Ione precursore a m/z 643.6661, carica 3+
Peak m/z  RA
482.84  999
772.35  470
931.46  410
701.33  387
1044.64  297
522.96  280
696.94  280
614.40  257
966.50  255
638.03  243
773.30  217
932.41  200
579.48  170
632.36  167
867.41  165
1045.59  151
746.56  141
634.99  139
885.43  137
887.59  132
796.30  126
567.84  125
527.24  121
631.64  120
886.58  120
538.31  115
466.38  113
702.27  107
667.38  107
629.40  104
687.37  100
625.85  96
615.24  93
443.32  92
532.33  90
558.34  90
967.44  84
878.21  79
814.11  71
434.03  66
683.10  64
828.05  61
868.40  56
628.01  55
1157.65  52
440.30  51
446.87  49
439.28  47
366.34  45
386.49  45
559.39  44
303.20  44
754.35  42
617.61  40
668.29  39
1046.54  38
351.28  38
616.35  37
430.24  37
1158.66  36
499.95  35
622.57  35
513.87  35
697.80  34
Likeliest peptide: (+229.16)-SLQEEDLLASSSHQR [0.99]
Modified residues: a TMT 6/10/11-plex tag on the N-terminus
Elemental formula: C77[13C]4H134N23[15N]O30
Error: -1.9 ppm
Explained intensity: 55%
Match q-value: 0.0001
Precursor neutral mass: 1927.976 Da
Order taken from the database: E5-D6, Q14-R15
Peak annotations: 303.20 -> y2, 351.28 -> y6(2+), 430.24 -> b2, 440.30 -> y3, 443.32 -> y8(2+), 466.38 -> b6(2+), 499.95 -> y9(2+), 513.87 -> b7-H2O(2+), 522.96 -> b7(2+), 527.24 -> y4, 538.31 -> y14(3+), 558.34 -> b3, 559.39 -> b3 iso1, 579.48 -> b8(2+), 614.40 -> y5, 615.24 -> y5 iso1, 638.03 -> precursor-H2O(3+), 687.37 -> b4, 701.33 -> y6, 702.27 -> y6 iso1, 754.35 -> y7-H2O, 772.35 -> y7, 773.30 -> y7 iso1, 814.11 -> b13(2+), 867.41 -> y8-H2O, 885.43 -> y8, 931.46 -> b6, 932.41 -> b6 iso1, 1044.64 -> b7, 1045.59 -> b7 iso1, 1157.65 -> b8, 1158.66 -> b8 iso1

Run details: Sampled organism(s): Rattus norvegicus. Experimental condition: strain: Han Wistar (RjHan:WI); time: 12 weeks on diet; diet: CDAA and CSAA animals mixed in one TMT plex. The peptides result from digestion with trypsin. MS2 spectra: CID, acquired on Orbitrap Fusion Lumos. Fragment masses are of low resolution, good to about 0.5 m/z.